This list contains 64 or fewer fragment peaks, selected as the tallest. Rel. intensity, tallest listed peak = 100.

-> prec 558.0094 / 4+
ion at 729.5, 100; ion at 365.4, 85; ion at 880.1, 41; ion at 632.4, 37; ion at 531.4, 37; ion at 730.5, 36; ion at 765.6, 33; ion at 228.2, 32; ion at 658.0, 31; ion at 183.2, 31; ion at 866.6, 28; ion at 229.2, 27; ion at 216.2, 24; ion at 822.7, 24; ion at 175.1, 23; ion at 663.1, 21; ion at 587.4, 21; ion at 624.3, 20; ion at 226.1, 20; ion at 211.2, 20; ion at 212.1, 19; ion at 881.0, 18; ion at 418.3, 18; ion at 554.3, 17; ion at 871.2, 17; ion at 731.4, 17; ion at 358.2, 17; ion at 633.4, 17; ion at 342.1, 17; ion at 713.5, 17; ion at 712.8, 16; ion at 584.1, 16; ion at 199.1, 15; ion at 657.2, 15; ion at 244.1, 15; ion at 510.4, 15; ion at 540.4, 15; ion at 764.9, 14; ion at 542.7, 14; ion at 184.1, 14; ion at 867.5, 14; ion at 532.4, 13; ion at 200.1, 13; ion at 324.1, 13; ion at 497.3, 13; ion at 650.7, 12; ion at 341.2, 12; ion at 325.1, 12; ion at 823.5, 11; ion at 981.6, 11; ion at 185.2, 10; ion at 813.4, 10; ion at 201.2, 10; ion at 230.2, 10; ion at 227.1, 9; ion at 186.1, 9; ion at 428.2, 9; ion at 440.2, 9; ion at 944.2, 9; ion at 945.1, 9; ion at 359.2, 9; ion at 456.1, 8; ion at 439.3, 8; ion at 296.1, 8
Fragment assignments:
y1 +R	175.1
y3 +NE	418.3
y4 +L	531.4
y5 +T	632.4
y6 +P	729.5
y6++	365.4
y7 +H	866.6
y8 +D	981.6
y10++ +FK(cm)	658.0
y12++ +SQ	765.6
y13++ +N	822.7
y14++ +D	880.1
b2 +IN	228.2
b2-NH3	211.2
y4 M+1	532.4
y5 M+1	633.4
y6 M+1	730.5
y7 M+1	867.5
Sequences that fit:
1. INNEDNSQFK(cm)DHPTLNER (likely)

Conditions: Taxon: Homo sapiens. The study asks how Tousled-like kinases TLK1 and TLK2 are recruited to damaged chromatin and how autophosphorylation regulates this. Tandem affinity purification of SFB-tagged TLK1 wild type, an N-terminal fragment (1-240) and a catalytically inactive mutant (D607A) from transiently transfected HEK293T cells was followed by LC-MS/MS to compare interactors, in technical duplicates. Sample conditions: strain: HEK293T; material: cells; treatment: tandem affinity purification with SFB-TLK1 bait; extract: streptavidin and S-protein affinity purified complexes. The protein sample was treated with trypsin for digestion. MS/MS acquired on Orbitrap Fusion Lumos. Fragment m/z values are accurate only to about 0.5.